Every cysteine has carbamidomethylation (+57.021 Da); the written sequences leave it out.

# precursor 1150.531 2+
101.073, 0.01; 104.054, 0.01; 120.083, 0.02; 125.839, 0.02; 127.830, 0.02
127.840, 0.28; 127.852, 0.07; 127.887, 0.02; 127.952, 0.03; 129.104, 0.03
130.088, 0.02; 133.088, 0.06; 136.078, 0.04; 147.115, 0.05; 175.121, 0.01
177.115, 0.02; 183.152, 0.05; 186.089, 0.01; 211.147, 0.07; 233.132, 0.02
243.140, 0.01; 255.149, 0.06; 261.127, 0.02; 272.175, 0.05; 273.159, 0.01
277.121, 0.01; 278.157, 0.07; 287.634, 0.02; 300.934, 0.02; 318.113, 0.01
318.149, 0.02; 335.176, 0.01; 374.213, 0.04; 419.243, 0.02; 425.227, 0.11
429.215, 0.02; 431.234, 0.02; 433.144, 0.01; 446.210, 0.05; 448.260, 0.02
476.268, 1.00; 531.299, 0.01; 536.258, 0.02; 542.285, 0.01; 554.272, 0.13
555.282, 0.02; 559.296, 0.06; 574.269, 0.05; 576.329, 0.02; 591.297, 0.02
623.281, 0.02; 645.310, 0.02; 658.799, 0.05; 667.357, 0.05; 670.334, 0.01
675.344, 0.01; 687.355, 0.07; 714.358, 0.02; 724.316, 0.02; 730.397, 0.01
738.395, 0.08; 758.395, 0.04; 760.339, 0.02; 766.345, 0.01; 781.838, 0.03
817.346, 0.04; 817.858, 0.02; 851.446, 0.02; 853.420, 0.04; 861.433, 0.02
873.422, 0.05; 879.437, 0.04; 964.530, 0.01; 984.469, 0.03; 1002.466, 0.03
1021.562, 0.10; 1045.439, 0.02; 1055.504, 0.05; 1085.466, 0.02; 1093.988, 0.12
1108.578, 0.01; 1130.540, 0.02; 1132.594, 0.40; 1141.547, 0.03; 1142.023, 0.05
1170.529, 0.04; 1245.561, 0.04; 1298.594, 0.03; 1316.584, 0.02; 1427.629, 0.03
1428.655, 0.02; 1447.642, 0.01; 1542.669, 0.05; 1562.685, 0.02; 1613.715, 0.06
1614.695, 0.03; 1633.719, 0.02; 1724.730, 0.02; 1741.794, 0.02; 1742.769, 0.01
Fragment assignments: 101.073 -> imm Q | 104.054 -> imm M | 120.083 -> imm F | 129.104 -> y1-H2O | 130.088 -> y1-NH3 | 136.078 -> imm Y | 147.115 -> y1 | 183.152 -> a2 | 211.147 -> b2 | 261.127 -> y2-NH3 | 278.157 -> y2 | 318.149 -> PYG internal | 374.213 -> b3 | 425.227 -> y3 | 431.234 -> b4 | 433.144 -> DAMD internal | 446.210 -> PYGQ internal | 531.299 -> a5 | 536.258 -> y4-H2O | 554.272 -> y4 | 559.296 -> b5 | 574.269 -> PYGQQ internal | 645.310 -> PYGQQA internal | 667.357 -> y5 | 670.334 -> b6-NH3 | 687.355 -> b6 | 730.397 -> a7 | 738.395 -> y6 | 758.395 -> b7 | 853.420 -> y7 | 873.422 -> b8 | 984.469 -> y8 | 1002.466 -> b9 | 1055.504 -> y9 | 1085.466 -> y19-NH3 2+ | 1093.988 -> y19 2+ | 1142.023 -> p-NH3 2+ | 1170.529 -> y10 | 1245.561 -> b11 | 1298.594 -> y11 | 1316.584 -> b12 | 1427.629 -> y12 | 1447.642 -> b13 | 1542.669 -> y13 | 1613.715 -> y14 | 1724.730 -> y15-NH3
Interpretation: LPYGQQADEQDAMDAIEFMK - 0.99
Modified residues: none; Theoretical neutral mass: 2299.0137 Da; Share of listed intensity explained: 40%; Bond coverage: 19 of 19; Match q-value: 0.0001; Neutral mass: 2299.047 Da

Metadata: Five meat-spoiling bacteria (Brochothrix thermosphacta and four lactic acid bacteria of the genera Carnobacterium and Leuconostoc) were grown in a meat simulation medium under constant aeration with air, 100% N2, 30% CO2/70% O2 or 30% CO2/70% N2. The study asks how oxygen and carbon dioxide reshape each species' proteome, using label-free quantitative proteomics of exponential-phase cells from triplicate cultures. Experimental condition: material: bacterial cells; medium: meat simulation medium; time: exponential growth phase. Digestion of the proteins employed trypsin. Instrument and fragmentation method: Q Exactive HF-X, HCD.